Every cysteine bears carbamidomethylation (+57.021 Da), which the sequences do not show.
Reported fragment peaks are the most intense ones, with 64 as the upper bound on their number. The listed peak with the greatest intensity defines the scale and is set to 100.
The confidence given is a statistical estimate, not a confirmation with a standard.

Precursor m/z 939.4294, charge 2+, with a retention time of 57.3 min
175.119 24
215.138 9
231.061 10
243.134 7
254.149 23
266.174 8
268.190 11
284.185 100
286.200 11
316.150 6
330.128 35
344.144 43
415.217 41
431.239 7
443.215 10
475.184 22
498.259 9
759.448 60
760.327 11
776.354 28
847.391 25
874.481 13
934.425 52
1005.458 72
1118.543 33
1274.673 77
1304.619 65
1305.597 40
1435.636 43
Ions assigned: 175.119 [y1], 215.138 [internal EI-CO], 231.061 [internal N(deam)D], 243.134 [internal EI], 330.128 [b3], 344.144 [internal N(deam)DI], 415.217 [a4], 431.239 [y3], 443.215 [b4], 475.184 [internal N(deam)DIM], 760.327 [b7], 776.354 [y6], 847.391 [y7], 934.425 [y8], 1005.458 [y9], 1118.543 [y10], 1304.619 [y12], 1435.636 [y13]
ID: VN(deam)DIMGEIASASEEQQR
Confidence in the match: 98%
Next best: nothing close
Molecular formula: C75H124N22O32S; Precursor error: -1.6 ppm; Explained intensity: 60%; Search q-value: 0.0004; Protein's organism: Escherichia coli

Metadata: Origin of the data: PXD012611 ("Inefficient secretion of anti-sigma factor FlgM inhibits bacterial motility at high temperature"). This sample is of Escherichia coli origin. enzyme=trypsin. For these measurements the instrument was Q Exactive.